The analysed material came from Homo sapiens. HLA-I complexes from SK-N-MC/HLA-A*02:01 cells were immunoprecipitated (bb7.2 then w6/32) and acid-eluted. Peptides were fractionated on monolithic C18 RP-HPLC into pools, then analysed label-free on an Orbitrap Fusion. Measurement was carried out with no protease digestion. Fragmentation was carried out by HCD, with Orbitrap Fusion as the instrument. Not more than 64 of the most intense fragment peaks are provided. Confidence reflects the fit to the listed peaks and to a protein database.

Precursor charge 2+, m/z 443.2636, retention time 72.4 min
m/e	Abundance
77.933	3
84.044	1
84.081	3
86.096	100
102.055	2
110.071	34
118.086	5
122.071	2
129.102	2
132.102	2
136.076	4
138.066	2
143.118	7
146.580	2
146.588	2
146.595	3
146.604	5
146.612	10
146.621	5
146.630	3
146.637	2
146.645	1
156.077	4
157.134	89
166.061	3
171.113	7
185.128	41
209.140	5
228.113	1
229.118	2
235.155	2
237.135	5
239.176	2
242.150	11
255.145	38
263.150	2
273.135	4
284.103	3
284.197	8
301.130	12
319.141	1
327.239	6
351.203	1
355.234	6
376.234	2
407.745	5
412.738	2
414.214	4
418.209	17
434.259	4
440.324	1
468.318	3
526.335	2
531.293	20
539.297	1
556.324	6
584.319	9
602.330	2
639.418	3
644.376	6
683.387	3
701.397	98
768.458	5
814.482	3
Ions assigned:
y1 +V: 118.09
y2 +H: 255.15
y3 +Y: 418.21
y4 +L: 531.29
y5 +L: 644.38
y6 +G: 701.40
y6(2+): 351.20
y7 +L: 814.48
y7(2+): 407.75
b2 +AL: 185.13
b3 +G: 242.15
b4 +L: 355.23
b5 +L: 468.32
y2-H2O: 237.14
a2: 157.13
a4: 327.24
a5: 440.32
precursor-H2O(2+): 434.26
LG-CO internal: 143.12
LG internal: 171.11
YH-CO internal: 273.14
LGL internal: 284.20
YH internal: 301.13
LYH internal: 414.21
imm L/I: 86.10
imm H: 110.07
imm Y: 136.08
Top candidate: ALGLLYHV
ID confidence: 99%
PTMs: none
Molecular formula: C43H68N10O10
Precursor mass error: +0.7 ppm
Intensity explained: 83%
Bonds covered: 7 of 7
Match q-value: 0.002
Taxon: Homo sapiens
Observed mass: 884.513 Da